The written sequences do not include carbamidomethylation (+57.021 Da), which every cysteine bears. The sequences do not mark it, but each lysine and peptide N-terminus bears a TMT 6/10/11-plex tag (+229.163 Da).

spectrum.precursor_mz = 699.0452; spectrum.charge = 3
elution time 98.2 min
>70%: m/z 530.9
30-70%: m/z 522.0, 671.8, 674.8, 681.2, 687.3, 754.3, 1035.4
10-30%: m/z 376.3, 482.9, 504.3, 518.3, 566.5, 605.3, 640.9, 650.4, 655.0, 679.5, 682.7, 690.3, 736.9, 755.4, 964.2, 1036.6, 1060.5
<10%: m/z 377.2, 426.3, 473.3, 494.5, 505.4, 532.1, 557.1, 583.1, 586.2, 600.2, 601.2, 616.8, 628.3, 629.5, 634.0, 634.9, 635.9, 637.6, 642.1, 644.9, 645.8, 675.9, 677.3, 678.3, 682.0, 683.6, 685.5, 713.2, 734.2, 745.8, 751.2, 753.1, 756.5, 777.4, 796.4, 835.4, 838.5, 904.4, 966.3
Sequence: S(ph)PFLPLAPQTETQK
Certainty: near certain
Precursor error: -1.4 ppm | Matched intensity: 50% | Bonds covered: 8 of 13 | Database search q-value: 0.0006 | Source protein: Histone-lysine N-methyltransferase, H3 lysine-36 specific (NSD1, Q96L73) | Precursor neutral mass: 2094.114 Da | Residues the ladder does not order: S1-L4, P5-L6, P8-Q9
Fragment annotation: 530.9 is y(7)^2 | 1035.4 is b(7) | 754.3 is b(4) | 671.8 is y(10)^2 | 681.2 is b(10)^2 | 376.3 is y(1) | 1036.6 is b(7) 13C | 605.3 is y(3) | 755.4 is b(4) 13C | 504.3 is y(2) | 566.5 is y(8)^2 | 518.3 is b(7)^2 | 736.9 is b(11)-18^2 | 1060.5 is y(7) | 796.4 is b(12)^2 | 835.4 is y(5) | 734.2 is y(4) | 745.8 is b(11)^2 | 505.4 is y(2) 13C | 377.2 is y(1) 13C

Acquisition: Taxonomy: Homo sapiens. Sample conditions: strain: HEK293T; material: cells; extract: phosphopeptide enrichment (Fe-NTA); fraction: 1. The proteins had been digested by trypsin. Run on Orbitrap Fusion Lumos, fragmented with CID. Low-resolution MS/MS; allow 0.5 m/z on fragment masses.